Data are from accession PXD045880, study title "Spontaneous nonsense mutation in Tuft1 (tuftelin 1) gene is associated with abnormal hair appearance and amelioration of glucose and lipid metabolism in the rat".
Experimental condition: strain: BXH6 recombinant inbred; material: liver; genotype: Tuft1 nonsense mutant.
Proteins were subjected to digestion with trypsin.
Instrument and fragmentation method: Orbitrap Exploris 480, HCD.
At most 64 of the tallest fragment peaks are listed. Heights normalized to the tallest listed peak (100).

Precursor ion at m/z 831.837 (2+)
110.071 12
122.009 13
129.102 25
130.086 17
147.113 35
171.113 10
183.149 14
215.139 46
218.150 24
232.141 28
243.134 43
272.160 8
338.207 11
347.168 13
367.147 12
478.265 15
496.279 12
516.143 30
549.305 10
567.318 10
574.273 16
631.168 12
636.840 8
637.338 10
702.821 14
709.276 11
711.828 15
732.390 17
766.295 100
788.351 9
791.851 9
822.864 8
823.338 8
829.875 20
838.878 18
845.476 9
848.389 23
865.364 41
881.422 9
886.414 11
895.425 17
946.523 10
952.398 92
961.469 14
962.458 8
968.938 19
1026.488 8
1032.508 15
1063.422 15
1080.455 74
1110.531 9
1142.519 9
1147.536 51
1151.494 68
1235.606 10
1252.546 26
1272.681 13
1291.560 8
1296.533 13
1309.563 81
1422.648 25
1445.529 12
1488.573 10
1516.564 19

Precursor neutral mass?
1661.659 Da. Working: subtract the proton mass 1.00728 from the m/z, then multiply by 2.

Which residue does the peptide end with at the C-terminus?
Lysine, written K.

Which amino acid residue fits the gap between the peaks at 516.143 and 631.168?
gap=115.025; residue=aspartate (D); residue mass=115.027

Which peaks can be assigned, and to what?
129.102 y1-H2O, 130.086 y1-NH3, 147.113 y1, 218.150 y2, 367.147 y3, 516.143 y4, 574.273 b10++, 631.168 y5, 766.295 y13-H2O++, 848.389 b7, 961.469 b8, 1032.508 b9, 1147.536 b10, 1296.533 b11, 1445.529 b12, 1488.573 a13, 1516.564 b13

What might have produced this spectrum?
LRDNYGELADC[Methylthio]C[Methylthio]AK
Probability: 90%
Also possible: -

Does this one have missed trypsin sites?
1 left uncut: after R2.

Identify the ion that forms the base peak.
m/z 766.295 = y13-H2O++; the last 13 residues (RDNYGELADCCAK), charge 2+ after loss of water.

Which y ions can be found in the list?
y1, y2, y3, y4 and y5.

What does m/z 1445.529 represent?
Identity of m/z 1445.529: b12 - the first 12 residues (LRDNYGELADCC), charge 1+.